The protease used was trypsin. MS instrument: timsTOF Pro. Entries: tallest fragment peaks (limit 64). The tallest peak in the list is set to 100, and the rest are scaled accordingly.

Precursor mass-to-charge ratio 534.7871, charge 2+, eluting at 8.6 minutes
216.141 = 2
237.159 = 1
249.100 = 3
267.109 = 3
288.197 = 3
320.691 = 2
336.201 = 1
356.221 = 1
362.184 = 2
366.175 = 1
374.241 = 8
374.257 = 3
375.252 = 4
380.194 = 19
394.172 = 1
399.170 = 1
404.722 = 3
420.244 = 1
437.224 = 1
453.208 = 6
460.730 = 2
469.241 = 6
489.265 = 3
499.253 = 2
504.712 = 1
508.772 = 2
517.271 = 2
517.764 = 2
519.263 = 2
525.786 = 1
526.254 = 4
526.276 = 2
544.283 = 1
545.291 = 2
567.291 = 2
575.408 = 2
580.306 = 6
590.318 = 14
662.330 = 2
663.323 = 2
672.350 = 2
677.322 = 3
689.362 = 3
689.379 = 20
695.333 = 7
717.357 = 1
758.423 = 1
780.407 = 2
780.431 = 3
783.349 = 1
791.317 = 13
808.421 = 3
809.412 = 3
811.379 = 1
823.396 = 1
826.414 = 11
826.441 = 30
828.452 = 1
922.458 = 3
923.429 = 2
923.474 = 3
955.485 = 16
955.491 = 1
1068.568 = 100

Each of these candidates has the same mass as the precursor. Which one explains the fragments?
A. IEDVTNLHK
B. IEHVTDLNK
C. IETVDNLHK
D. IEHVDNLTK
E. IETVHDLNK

B (IEHVTDLNK).

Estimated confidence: near certain
Interpreted peaks: int EH-H2O 249.100 | int EH 267.109 | b3-H2O 362.184 | int EHV 366.175 | y3 374.241 | b3 380.194 | y7-H2O^2 404.722 | int HVTD 453.208 | y8-H2O^2 469.241 | y4 489.265 | parent-H2O^2 525.786 | parent-NH3^2 526.276 | b5 580.306 | y5 590.318 | y6-NH3 672.350 | b6-H2O 677.322 | y6 689.379 | b6 695.333 | b7 808.421 | y7-NH3 809.412 | y7 826.441 | b8 922.458 | y8 955.485 | parent 1068.568